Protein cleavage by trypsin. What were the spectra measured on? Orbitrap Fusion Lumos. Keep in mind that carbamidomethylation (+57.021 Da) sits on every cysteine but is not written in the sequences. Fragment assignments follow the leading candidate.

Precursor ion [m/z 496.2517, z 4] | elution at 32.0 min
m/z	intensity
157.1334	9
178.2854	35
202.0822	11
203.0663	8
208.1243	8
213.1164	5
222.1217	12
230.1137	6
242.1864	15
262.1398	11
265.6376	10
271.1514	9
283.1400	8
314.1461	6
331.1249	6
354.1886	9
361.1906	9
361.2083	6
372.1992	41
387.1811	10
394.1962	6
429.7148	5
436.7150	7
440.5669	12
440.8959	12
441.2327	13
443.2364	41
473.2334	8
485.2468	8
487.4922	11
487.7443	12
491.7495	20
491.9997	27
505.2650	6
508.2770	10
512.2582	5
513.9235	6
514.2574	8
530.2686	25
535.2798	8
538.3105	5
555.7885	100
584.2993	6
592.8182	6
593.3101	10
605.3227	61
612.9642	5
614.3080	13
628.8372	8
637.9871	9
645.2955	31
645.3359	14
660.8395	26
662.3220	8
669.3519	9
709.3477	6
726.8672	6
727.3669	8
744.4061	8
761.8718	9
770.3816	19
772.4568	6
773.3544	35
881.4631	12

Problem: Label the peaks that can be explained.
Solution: {"262.14": "y2+", "361.21": "y3+", "508.28": "y4+", "645.34": "y5+", "744.41": "y6+", "881.46": "y7+", "441.23": "y7++", "505.27": "y8++", "555.79": "y9++", "605.32": "y10++", "669.35": "y11++", "726.87": "y12++", "770.38": "y13++", "513.92": "y13+++", "271.15": "b2+", "372.20": "b3+", "443.24": "b4+", "222.12": "b4++", "530.27": "b5+", "265.64": "b5++", "645.30": "b6+", "773.35": "b7+", "387.18": "b7++", "436.72": "b8++", "660.84": "y11-NH3++", "761.87": "y13-NH3++", "354.19": "b3-H2O+", "213.12": "b4-H2O++", "512.26": "b5-H2O+", "314.15": "b6-H2O++", "491.75": "precursor-H2O++++", "492.00": "precursor-NH3++++", "203.07": "int SD", "230.11": "int TQ", "331.12": "int SDQ", "514.26": "y13+++ M+1", "727.37": "y12++ M+1"}

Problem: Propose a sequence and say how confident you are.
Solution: RNTASDQVTQHVHFVDK
How sure: almost certain

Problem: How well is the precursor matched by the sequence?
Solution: m/z (calc) = 496.2514; error = +0.6 ppm.

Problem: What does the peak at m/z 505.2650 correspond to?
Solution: For m/z 505.2650, the assignment is y8++: the last 8 residues (QHVHFVDK), charge 2+.

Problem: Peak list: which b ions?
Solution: b2, b3, b4, b5, b6, b7 and b8.